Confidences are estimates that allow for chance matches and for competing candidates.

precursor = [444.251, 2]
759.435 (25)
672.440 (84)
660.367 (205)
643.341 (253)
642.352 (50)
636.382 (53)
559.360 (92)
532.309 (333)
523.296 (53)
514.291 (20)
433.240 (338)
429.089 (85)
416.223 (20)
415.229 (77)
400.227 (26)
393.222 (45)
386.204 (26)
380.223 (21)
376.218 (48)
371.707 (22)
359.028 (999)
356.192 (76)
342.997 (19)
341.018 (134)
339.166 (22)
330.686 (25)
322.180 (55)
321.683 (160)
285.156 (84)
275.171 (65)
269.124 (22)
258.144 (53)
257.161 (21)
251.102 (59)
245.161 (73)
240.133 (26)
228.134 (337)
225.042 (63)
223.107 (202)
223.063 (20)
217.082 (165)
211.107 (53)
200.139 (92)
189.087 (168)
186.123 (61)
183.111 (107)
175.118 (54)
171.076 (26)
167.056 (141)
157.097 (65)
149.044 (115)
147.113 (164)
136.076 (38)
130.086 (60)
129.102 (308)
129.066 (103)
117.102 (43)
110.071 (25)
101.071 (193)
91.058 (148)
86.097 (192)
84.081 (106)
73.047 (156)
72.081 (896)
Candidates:
  AGVQVGTQK (prob. 99%)
PTMs: none | Molecular formula: C37H66N12O13 | Share of listed intensity explained: 54% | Bond coverage: 7 of 8 | Precursor neutral mass: 886.487 Da
Peak identities: y1 at 147.113; y2 at 275.171; y3 at 376.218; y4 at 433.240; y5 at 532.309; y6 at 660.367; y6(2+) at 330.686; y7 at 759.435; y7(2+) at 380.223; b2 at 129.066; b3 at 228.134; b4 at 356.192; y1-H2O at 129.102; y1-NH3 at 130.086; y2-H2O at 257.161; y2-NH3 at 258.144; y4-H2O at 415.229; y6-H2O at 642.352; y6-NH3 at 643.341; y6-H2O(2+) at 321.683; y7-NH3(2+) at 371.707; b4-NH3 at 339.166; a2 at 101.071; a3 at 200.139; int GV at 157.097; int GVQ at 285.156; int QVGT at 386.204; imm. V at 72.081; imm. K-NH3 at 84.081

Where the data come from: Proteolytic enzyme: trypsin.